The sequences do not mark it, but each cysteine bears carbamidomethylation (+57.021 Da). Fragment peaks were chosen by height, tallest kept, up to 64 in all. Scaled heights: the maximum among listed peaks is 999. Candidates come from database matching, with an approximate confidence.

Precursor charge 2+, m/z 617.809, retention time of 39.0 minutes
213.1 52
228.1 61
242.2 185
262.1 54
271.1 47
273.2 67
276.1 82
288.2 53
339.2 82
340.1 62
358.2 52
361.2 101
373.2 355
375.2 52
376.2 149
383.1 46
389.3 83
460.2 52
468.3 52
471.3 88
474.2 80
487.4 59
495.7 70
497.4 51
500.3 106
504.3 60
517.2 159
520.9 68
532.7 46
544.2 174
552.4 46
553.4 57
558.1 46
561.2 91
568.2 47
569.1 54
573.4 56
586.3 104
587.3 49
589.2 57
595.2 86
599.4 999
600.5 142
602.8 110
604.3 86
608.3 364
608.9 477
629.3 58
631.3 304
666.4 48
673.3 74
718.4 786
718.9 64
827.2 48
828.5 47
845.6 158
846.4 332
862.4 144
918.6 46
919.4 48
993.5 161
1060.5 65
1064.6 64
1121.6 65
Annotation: 276.1 (y2), 373.2 (y3), 487.4 (y4), 544.2 (y5), 631.3 (y6), 718.4 (y7), 846.4 (y8), 993.5 (y9), 497.4 (y9 2+), 1064.6 (y10), 1121.6 (y11), 561.2 (y11 2+), 242.2 (b3), 389.3 (b4), 517.2 (b5), 604.3 (b6), 862.4 (b9), 1060.5 (b11), 828.5 (y8-H2O), 500.3 (b5-NH3), 586.3 (b6-H2O), 673.3 (b7-H2O), 361.2 (a4), 608.9 (parent-H2O 2+)
Peptide call: IGAFQSSGNPTR
Estimated confidence: very high, 99%
Modifications: none
Monoisotopic mass: 1233.6102 Da
Matched intensity: 52%
Bond coverage: 11 of 11
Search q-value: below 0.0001
Protein match: Ion transport domain-containing protein (AB1Y20_000862, A0AB34K648)
Protein positions: 893-904
Species: Prymnesium parvum
Neutral mass: 1233.603 Da
Order taken from the database: none

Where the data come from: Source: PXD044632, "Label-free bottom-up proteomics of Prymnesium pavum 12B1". The sample is from Prymnesium parvum. Sample details: strain: 12B1; material: lyophilized cell pellet; extract: tryptic peptides (urea/SDS lysate). The proteins underwent trypsin digestion. Peptides were fragmented with CID and the spectra were recorded on Orbitrap Fusion. Fragment tolerance: 0.5 m/z.